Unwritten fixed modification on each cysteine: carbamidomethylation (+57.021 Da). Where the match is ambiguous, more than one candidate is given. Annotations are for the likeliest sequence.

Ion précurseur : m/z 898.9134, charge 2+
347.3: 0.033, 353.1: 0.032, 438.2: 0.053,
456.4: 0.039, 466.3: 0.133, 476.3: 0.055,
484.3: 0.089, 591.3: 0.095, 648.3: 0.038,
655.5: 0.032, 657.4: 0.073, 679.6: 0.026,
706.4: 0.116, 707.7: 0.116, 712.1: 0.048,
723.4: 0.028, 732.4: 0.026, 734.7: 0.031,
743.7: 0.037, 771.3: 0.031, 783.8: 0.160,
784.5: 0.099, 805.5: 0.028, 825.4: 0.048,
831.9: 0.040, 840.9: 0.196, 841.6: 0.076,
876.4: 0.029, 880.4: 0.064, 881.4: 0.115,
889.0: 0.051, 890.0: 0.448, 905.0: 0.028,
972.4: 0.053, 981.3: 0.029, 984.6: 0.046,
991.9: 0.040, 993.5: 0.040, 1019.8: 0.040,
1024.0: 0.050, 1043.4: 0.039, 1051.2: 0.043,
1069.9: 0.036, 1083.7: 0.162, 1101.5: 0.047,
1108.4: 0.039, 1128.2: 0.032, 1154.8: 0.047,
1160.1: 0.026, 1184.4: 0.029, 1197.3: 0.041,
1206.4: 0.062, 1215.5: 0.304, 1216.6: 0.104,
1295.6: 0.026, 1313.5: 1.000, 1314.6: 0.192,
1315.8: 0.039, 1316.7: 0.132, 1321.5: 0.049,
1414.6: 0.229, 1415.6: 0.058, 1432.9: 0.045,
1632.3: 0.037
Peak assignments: 347.3 y3 +SIK | 476.3 y4 +E | 591.3 y5 +D | 706.4 y6 +D | 805.5 y7 +V | 972.4 y8 +S(+79.97) | 1101.5 y9 +E | 1313.5 y11 +PD | 657.4 y11++ | 1414.6 y12 +T | 707.7 y12++ | 484.3 b5 | 825.4 b8 +PDE | 1206.4 b11 +S(+79.97)VD | 1321.5 b12 +D | 1215.5 y11-H3PO4 | 1295.6 y11-H2O | 1316.7 y12-H3PO4 | 783.8 y14-H2O++ | 466.3 b5-H2O | 993.5 b10-H3PO4 | 456.4 a5 | 890.0 prec-H2O++ | 1314.6 y11 iso1 | 1415.6 y12 iso1
Assignment: VLGLTPDES(+79.97)VDDESIK [near certain, 99%]
Mods: phosphorylation on S9 | Molecular formula: C73H122N17O33P | Precursor mass error: -0.3 ppm | Intensity explained: 64% | Cleavages seen: 9 of 15 | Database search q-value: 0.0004 | Residues the ladder does not order: V1-L4, P6-D7, S14-K16

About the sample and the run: Sample details: organism: Chlamydomonas reinhardtii; material: cells; genotype: wild type; medium: photoautotrophic, nitrogen-deficient, air with 5% CO2. Digestion enzyme: trypsin. Spectra from LTQ Orbitrap. Low-resolution MS/MS; allow 0.5 m/z on fragment masses.